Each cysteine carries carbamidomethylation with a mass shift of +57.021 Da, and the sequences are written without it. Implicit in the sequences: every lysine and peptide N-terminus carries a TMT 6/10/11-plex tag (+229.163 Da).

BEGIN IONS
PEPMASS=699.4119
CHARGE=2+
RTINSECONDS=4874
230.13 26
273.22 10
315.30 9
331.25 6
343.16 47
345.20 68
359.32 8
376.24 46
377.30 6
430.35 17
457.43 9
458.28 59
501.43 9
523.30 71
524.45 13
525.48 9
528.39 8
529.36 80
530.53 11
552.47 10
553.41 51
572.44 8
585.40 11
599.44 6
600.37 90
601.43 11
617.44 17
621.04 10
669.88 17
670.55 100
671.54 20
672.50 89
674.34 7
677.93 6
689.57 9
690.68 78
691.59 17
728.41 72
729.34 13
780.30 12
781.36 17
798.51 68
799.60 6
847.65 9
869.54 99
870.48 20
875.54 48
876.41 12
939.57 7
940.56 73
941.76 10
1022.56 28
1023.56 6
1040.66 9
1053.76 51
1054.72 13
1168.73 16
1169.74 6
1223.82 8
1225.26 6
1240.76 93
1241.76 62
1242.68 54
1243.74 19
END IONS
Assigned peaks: y1 +K 376.24; y2 +F 523.30; y3 +F 670.55; y4 +Q 798.51; y5 +A 869.54; y6 +A 940.56; y7 +L 1053.76; b1 +D 345.20; b2 +L 458.28; b3 +A 529.36; b4 +A 600.37; b5 +Q 728.41; b6 +F 875.54; b7 +F 1022.56; y1-NH3 359.32; y4-NH3 781.36; a2 430.35; a3 501.43; precursor-H2O++ 690.68; y1 M+1 377.30; y2 M+1 524.45; b3 M+1 530.53; b4 M+1 601.43; y3 M+1 671.54; b5 M+1 729.34; y4 M+1 799.60; y5 M+1 870.48; b6 M+1 876.41; y6 M+1 941.76; b7 M+1 1023.56; y7 M+1 1054.72
Proposed sequence: DLAAQFFK, 99%
Modifications: only the fixed ones
Molecular formula: C61[13C]8H106N12[15N]2O16
Mass error: -2.0 ppm
Bond coverage: 7 of 7
Neutral mass: 1396.809 Da

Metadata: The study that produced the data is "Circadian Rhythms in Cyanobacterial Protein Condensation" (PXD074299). The sample was obtained from Synechococcus elongatus PCC 7942 = FACHB-805. The sample: strain: PCC 7942; time: dusk; extract: insoluble pellet fraction. Proteins were proteolysed with trypsin. Fragment spectra were generated by CID and measured on Orbitrap Fusion Lumos. Fragment tolerance: 0.5 m/z.